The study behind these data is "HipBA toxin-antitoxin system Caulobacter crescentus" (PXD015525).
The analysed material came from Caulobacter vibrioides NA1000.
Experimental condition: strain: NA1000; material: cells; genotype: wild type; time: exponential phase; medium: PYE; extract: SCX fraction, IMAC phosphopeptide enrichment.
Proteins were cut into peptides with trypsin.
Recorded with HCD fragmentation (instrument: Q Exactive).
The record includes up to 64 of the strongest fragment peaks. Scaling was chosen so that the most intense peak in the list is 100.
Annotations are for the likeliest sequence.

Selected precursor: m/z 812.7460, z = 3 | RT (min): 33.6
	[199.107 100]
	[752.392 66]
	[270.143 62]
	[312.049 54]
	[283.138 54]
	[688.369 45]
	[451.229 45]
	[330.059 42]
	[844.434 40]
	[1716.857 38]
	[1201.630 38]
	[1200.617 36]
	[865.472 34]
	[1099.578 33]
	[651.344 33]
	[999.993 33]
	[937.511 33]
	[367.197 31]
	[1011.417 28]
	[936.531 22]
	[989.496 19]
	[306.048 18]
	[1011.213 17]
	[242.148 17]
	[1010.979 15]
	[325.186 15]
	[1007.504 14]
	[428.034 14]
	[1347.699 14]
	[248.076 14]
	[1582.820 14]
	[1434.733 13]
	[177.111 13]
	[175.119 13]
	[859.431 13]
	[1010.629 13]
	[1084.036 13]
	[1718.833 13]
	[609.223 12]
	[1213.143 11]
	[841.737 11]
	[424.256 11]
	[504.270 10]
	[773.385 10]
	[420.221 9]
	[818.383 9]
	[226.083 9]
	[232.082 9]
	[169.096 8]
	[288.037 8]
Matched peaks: y1+ = 175.119, y4+ = 504.270, y5+ = 651.344, y6+ = 752.392, y7+ = 865.472, y8+ = 936.531, y9+ = 1099.578, y10+ = 1200.617, y11+ = 1347.699, y12+ = 1434.733, y15+ = 1716.857, y18++ = 999.993, y20++ = 1084.036, b2+ = 199.107, b3+ = 270.143, b4+ = 367.197, y13-NH3++ = 773.385, b5-H2O+ = 420.221, a3+ = 242.148, internal AP = 169.096, internal PGQ = 283.138, internal PAPGQ = 451.229, y10+ 13C = 1201.630
Best hit: (fo)-VAAPAPGQPGQSFTYALTFESLR
Certainty: 90%
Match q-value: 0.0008
Protein: ABC transporter, periplasmic component (CCNA_02275, A0A0H3C9E9)
Taxon: Caulobacter vibrioides
Measured neutral mass: 2435.216 Da